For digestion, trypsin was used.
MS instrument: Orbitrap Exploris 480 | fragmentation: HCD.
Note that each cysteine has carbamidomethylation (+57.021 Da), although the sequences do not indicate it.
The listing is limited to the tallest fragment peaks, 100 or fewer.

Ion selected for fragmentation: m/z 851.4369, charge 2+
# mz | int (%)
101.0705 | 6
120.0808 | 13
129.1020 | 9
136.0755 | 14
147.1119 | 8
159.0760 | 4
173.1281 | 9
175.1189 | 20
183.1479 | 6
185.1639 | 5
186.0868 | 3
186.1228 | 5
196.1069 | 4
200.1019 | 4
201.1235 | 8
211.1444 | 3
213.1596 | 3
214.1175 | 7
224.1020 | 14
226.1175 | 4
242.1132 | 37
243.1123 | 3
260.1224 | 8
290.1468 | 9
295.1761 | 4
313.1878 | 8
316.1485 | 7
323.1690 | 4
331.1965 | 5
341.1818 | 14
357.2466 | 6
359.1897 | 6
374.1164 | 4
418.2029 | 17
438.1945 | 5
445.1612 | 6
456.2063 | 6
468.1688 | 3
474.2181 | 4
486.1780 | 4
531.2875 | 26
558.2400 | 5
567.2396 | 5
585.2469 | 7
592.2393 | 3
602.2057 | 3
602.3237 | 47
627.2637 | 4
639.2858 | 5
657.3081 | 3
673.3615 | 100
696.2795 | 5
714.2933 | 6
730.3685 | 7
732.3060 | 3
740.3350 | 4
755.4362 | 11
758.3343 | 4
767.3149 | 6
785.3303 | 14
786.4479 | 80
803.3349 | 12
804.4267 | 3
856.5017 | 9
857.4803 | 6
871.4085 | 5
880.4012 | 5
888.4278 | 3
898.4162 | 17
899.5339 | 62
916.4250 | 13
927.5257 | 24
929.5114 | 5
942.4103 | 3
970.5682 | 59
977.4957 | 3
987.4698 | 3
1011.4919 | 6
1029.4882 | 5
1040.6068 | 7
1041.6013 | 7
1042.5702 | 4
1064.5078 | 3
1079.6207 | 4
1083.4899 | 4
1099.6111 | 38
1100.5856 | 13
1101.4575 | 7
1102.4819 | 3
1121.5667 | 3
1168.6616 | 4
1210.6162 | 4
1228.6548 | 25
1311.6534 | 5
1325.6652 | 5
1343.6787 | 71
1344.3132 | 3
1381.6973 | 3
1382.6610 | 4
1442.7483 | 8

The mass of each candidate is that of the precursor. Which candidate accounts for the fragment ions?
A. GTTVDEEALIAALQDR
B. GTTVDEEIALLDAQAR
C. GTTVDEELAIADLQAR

The answer is A. Ion matches (b and y): 20 for A, 15 for B and 16 for C.

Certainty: 99%
Identified fragments:
175.1189 → y1
290.1468 → y2
418.2029 → y3
531.2875 → y4
602.3237 → y5
673.3615 → y6
786.4479 → y7
899.5339 → y8
970.5682 → y9
1099.6111 → y10
1228.6548 → y11
1343.6787 → y12
1442.7483 → y13
159.0760 → b2
260.1224 → b3
359.1897 → b4
474.2181 → b5
732.3060 → b7
803.3349 → b8
916.4250 → b9
1325.6652 → y12-H2O
242.1132 → b3-H2O
341.1818 → b4-H2O
456.2063 → b5-H2O
585.2469 → b6-H2O
714.2933 → b7-H2O
785.3303 → b8-H2O
898.4162 → b9-H2O
1011.4919 → b10-H2O
331.1965 → a4
888.4278 → a9
173.1281 → internal-TV-CO
201.1235 → internal-TV
313.1878 → internal-ALQ
316.1485 → internal-TVD
374.1164 → internal-DEE
101.0705 → Q immonium
Probably co-isolated: FEGLHDDGATGPLAQIATPQLIER, 3+, precursor 850.44. Ions: y6 755.4362, y8 927.5257, y9 1040.6068, y10 1168.6616